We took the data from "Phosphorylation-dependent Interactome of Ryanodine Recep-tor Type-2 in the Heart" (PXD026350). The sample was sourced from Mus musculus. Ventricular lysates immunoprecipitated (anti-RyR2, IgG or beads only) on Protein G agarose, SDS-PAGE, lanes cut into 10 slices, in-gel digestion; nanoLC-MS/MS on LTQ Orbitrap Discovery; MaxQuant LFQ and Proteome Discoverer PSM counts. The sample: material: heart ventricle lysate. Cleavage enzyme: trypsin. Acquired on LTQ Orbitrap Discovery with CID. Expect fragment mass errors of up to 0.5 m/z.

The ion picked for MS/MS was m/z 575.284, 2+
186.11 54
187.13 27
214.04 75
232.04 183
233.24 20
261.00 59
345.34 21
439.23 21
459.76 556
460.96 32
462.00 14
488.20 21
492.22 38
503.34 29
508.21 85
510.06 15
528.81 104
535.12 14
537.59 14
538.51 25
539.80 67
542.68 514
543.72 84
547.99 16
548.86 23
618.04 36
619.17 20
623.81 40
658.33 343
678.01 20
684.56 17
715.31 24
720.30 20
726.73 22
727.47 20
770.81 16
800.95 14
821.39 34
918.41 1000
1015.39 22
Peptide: (+57.02)-SSPYPTDVAR - 80% or something unlisted - 20%
Identified fragments:
918.41 y8
459.76 y8^2
658.33 y6
232.04 b2
214.04 b2-H2O
492.22 b4
821.39 y7
503.34 y9^2
345.34 y3